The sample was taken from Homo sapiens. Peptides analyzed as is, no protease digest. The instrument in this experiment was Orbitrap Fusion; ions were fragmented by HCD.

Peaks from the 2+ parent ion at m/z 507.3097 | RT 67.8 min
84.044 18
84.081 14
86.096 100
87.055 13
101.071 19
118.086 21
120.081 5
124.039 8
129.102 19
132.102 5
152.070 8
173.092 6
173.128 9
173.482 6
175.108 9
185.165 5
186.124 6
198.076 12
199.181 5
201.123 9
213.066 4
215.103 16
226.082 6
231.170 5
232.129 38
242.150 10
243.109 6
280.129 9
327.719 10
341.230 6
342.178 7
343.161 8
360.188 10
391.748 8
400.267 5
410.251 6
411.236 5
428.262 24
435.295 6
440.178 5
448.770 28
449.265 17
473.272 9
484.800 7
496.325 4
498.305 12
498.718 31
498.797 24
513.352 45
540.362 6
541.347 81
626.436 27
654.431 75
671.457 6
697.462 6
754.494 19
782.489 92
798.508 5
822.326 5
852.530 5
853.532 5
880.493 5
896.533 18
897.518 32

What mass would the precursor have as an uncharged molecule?
A neutral mass of 1012.605 Da follows from (m/z − 1.00728) × 2.

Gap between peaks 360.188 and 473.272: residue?
It works out to 113.084, which fits leucine or isoleucine (L/I) (residue mass 113.084).

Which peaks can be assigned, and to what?
118.086 = y1, 232.129 = y2, 360.188 = y3, 473.272 = y4, 341.230 = b3, 428.262 = b4, 541.347 = b5, 654.431 = b6, 327.719 = b6^2, 782.489 = b7, 391.748 = b7^2, 896.533 = b8, 448.770 = b8^2, 215.103 = y2-NH3, 342.178 = y3-H2O, 343.161 = y3-NH3, 410.251 = b4-H2O, 411.236 = b4-NH3, 400.267 = a4, 513.352 = a5, 626.436 = a6, 754.494 = a7, 498.305 = p-H2O^2, 498.797 = p-NH3^2, 173.128 = internal-LS-CO, 201.123 = internal-LS, 242.150 = internal-LQ, 243.109 = internal-QN, 84.044 = immonium Q-NH3, 86.096 = immonium L/I, 87.055 = immonium N, 101.071 = immonium Q

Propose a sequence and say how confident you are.
RALSILQNV
Certainty: 99%

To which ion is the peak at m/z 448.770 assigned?
The peak at m/z 448.770 is the ion b8^2, which here means the first 8 residues (RALSILQN), charge 2+.

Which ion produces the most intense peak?
m/z 86.096: immonium L/I, the immonium ion of leucine or isoleucine.

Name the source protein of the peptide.
Tetratricopeptide repeat protein 21B (TTC21B, Q7Z4L5), residues 672 to 680.